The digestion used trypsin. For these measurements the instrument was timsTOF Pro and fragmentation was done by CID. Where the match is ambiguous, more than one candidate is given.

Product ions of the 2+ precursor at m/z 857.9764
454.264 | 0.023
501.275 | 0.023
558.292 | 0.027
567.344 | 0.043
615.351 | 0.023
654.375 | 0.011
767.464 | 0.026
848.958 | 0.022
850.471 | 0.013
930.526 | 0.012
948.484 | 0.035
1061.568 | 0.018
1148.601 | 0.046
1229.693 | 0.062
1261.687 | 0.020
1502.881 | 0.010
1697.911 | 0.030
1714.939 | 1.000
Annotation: 1714.939: precursor, 1148.601: y11, 567.344: b5, 948.484: y9, 558.292: y6, 767.464: b7, 454.264: b4, 501.275: y5, 1261.687: y12, 1061.568: y10, 930.526: b8, 654.375: b6
Proposed peptides:
1. PDKIISLYNIGPAASR - 99%
Modified residues: none | Elemental formula: C77H127N21O23 | Mass error: -1.8 ppm | Bond coverage: 7 of 15 | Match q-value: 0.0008 | Residues whose order the peaks leave open: P1-I4, N9-I10, P12-R16